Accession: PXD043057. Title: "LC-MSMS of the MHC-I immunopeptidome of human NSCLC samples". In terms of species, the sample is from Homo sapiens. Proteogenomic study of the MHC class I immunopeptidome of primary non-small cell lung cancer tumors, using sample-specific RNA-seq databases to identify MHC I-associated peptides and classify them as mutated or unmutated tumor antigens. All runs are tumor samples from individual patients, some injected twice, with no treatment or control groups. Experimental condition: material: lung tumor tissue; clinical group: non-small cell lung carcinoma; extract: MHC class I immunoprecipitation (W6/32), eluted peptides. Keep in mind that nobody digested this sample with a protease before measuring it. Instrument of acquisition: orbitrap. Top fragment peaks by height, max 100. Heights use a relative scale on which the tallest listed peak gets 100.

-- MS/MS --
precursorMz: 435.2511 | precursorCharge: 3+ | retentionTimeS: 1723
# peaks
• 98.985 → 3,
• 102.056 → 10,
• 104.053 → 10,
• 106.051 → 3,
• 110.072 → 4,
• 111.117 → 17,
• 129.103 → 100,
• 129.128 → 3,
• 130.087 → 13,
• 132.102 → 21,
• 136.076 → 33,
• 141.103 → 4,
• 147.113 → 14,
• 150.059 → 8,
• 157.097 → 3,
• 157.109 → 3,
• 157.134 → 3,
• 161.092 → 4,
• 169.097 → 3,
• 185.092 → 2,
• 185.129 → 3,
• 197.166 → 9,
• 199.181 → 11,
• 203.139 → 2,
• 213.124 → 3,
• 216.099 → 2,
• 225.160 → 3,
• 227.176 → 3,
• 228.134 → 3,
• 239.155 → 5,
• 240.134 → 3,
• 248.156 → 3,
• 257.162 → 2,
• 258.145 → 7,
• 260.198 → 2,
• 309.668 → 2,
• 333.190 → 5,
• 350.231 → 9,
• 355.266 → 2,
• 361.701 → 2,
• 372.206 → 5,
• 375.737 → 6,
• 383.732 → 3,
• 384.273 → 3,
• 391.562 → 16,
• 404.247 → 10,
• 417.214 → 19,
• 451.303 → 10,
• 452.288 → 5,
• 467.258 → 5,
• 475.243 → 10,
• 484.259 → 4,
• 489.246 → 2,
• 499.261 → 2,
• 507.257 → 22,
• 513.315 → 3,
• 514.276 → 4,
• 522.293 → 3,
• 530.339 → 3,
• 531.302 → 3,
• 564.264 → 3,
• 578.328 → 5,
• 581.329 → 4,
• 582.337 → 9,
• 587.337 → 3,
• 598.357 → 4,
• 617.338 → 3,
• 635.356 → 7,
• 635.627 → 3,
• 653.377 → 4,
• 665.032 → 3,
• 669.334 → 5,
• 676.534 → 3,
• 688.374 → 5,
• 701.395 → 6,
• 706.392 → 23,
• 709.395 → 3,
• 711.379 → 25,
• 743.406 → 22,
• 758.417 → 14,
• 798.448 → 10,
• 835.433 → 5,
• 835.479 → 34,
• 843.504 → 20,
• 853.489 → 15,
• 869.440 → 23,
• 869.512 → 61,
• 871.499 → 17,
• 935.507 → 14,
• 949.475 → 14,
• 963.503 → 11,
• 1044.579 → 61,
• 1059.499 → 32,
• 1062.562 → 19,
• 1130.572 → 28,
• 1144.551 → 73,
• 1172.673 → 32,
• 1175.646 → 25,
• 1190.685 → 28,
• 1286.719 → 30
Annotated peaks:
147.113: y(1) +K
507.257: y(4) +MTQ
635.356: y(5) +K
706.392: y(6) +A
835.433: y(7) +E
949.475: y(8) +N
475.243: y(8)(2+)
1062.562: y(9) +L
1175.646: y(10) +L
598.357: b(5)
129.103: y(1)-18
130.087: y(1)-17
257.162: y(2)-18
258.145: y(2)-17
489.246: y(4)-18
309.668: y(5)-17(2+)
225.160: b(2)-17
451.303: b(4)-18
452.288: b(4)-17
581.329: b(5)-17
102.056: imm. E
104.053: imm. M
Possible sequences:
* KLLNEAKMTQK	firm
Modifications: none | Chemical formula: C56H102N16O17S | Intensity explained: 26% | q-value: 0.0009 | Protein: Laminin subunit alpha-3 (LAMA3, Q16787)